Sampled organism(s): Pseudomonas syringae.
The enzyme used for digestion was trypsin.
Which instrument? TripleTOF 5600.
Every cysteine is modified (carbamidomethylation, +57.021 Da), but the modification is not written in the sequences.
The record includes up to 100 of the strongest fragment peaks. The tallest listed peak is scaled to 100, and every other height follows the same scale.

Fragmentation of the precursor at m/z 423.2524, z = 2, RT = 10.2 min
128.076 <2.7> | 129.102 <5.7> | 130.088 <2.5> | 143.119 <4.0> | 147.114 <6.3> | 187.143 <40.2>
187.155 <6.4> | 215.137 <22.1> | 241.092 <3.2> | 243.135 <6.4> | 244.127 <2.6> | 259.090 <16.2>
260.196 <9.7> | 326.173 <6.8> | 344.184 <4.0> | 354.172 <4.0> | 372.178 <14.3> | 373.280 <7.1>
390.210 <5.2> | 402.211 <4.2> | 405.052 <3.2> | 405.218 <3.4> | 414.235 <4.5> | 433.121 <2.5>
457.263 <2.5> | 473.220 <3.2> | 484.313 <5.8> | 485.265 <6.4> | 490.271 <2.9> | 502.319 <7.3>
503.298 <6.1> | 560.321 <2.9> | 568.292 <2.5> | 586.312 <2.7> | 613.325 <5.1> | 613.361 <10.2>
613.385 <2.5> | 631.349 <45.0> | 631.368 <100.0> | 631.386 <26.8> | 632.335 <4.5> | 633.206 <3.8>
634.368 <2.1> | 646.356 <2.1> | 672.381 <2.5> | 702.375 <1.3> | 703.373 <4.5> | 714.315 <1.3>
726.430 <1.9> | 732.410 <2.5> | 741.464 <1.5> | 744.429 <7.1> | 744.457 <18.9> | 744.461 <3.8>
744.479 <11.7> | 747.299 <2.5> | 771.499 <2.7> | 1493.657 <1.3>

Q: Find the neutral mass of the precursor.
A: Applying (m/z − 1.00728) × 2 yields 844.490 Da.

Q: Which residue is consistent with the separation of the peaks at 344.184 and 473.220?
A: The spacing of 129.036 matches glutamate (E), whose residue mass is 129.043.

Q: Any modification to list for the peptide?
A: No, there is none to report.

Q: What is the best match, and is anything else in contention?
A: TLEEIIK
Estimated confidence: 99%

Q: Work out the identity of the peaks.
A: 129.102 = y1-H2O | 130.088 = y1-NH3 | 147.114 = y1 | 187.143 = a2 | 215.137 = b2 | 243.135 = int LE | 259.090 = int EE | 260.196 = y2 | 326.173 = b3-H2O | 344.184 = b3 | 372.178 = int LEE | 373.280 = y3 | 473.220 = b4 | 484.313 = y4-H2O | 502.319 = y4 | 568.292 = b5-H2O | 586.312 = b5 | 613.361 = y5-H2O | 631.368 = y5 | 726.430 = y6-H2O | 744.457 = y6

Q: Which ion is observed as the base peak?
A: m/z 631.368, ion y5, the last 5 residues (EEIIK), charge 1+.

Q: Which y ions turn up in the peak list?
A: y1, y2, y3, y4, y5 and y6.